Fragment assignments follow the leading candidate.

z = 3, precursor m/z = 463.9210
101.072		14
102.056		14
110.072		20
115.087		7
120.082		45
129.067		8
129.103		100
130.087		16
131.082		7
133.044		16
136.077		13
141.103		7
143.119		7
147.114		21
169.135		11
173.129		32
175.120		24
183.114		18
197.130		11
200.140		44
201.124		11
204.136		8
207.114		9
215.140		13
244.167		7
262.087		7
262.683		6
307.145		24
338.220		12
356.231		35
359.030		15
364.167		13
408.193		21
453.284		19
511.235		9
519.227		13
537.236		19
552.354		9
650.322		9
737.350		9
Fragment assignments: 147.11 (y1+); 307.15 (y2+); 408.19 (y3+); 537.24 (y4+); 650.32 (y5+); 737.35 (y6+); 129.07 (b2+); 356.23 (b4+); 453.28 (b5+); 552.35 (b6+); 129.10 (y1-H2O+); 130.09 (y1-NH3+); 519.23 (y4-H2O+); 338.22 (b4-H2O+); 101.07 (a2+); 102.06 (immonium E); 133.04 (immonium C(cam))
Candidate sequences: {"GAKVPVTSLETC[Carbamidomethyl]K": 0.99}
Mods: carbamidomethylation on C12 | Theoretical neutral mass: 1388.7334 Da | Explained intensity: 51% | Backbone bonds with an ion: 10 of 12 | Residues whose order the peaks leave open: G1-A2, K3-V4

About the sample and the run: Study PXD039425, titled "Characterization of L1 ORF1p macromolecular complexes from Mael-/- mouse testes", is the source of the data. The sample was sourced from Mus musculus. Sample details: strain: C57BL/6; material: testis extract; genotype: Mael knockout; time: 3 months of age; treatment: anti-ORF1p immunoprecipitation; rnase treatment: none. Proteolytic enzyme: trypsin. Fragmentation by HCD; spectra measured on Q Exactive.